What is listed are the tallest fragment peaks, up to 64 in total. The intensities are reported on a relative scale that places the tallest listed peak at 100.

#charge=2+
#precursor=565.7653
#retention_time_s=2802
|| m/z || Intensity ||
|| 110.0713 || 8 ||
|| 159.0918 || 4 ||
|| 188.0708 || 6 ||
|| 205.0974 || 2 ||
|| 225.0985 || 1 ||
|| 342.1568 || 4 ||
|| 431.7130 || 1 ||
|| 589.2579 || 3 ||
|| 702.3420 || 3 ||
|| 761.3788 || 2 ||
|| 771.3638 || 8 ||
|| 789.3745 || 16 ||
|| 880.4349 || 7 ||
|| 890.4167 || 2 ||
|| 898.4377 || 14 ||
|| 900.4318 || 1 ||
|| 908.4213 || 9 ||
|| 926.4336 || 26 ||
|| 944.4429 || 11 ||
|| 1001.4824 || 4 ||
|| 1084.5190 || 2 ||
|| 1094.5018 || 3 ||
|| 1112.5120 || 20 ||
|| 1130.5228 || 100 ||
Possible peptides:
  ETSRDLSHW (0.99)
Modified residues: none
Chemical formula: C48H71N15O17
Precursor error: +0.7 ppm
From protein: Beta-1-syntrophin (SNTB1, Q13884)
Species: Homo sapiens
Order not fixed by the main ion series: S3-D5
Annotated peaks: 1130.5228 [parent], 926.4336 [b8], 789.3745 [b7], 898.4377 [a8], 908.4213 [b8-H2O], 110.0713 [imm(H)], 771.3638 [b7-H2O], 159.0918 [imm(W)], 342.1568 [y2], 1001.4824 [y8], 589.2579 [b5], 702.3420 [b6], 761.3788 [a7], 205.0974 [y1], 900.4318 [y7]

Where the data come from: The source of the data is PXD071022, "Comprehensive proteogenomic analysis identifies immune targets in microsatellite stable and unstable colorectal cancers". The biological material was derived from Homo sapiens. Frozen tumour tissue was homogenised and lysed in CHAPS. MHC I complexes were immunoprecipitated with W6/32, eluted with acid and peptides desalted on C18 stage tips. Runs used a nanoLC Aurora 25 cm C18 column with a 106 min gradient on an Orbitrap Ascend in DDA mode. Sample details: material: primary tumor tissue (large intestine); clinical group: colorectal adenocarcinoma; extract: HLA class I peptides (W6/32 immunoprecipitation). Prep note: protease digestion skipped. MS/MS acquired on Orbitrap Ascend.